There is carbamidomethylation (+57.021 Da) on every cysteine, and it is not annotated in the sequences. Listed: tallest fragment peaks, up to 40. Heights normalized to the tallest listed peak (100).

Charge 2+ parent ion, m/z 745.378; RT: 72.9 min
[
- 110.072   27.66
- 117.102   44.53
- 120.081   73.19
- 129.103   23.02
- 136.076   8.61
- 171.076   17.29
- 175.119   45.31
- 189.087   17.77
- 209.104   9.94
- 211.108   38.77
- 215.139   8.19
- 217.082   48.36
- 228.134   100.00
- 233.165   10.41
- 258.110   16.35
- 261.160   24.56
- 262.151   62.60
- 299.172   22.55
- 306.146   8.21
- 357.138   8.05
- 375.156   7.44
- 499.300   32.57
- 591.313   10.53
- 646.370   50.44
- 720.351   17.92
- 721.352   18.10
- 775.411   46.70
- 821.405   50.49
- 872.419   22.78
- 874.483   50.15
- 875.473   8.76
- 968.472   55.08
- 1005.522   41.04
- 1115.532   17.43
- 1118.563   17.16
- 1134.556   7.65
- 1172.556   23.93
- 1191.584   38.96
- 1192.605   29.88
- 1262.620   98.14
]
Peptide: VQAGEMVEFPGGIR
Match probability: 0.99
Mods: none
Monoisotopic mass: 1488.7395 Da
Share of listed intensity explained: 53%
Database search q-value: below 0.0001
Protein match: ATP synthase subunit alpha (atpA, A1B8N8)
Assigned peaks:
120.081: immonium F
175.119: y1
211.108: b2-NH3
228.134: b2
258.110: internal AGE
299.172: b3
499.300: y5
646.370: y6
775.411: y7
874.483: y8
1005.522: y9
1134.556: y10
1191.584: y11
1262.620: y12
Looks chimeric with: TDTGFFTETLDSR (2+), giving b2 217.082, y2 262.151, y5 591.313, y6 720.351, y7 821.405, y8 968.472, y9 1115.532, y10 1172.556

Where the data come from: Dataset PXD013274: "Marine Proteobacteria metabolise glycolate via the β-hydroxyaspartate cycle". The sample was obtained from Paracoccus denitrificans PD1222. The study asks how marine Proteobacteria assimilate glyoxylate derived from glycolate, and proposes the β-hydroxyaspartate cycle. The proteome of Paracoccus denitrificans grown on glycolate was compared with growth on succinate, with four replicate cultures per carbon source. Conditions of this sample: strain: PD1222; material: cells; time: mid-exponential phase; extract: SDS lysate, tryptic peptides (SP3). Cleavage enzyme: trypsin. The measurements were made on Q Exactive.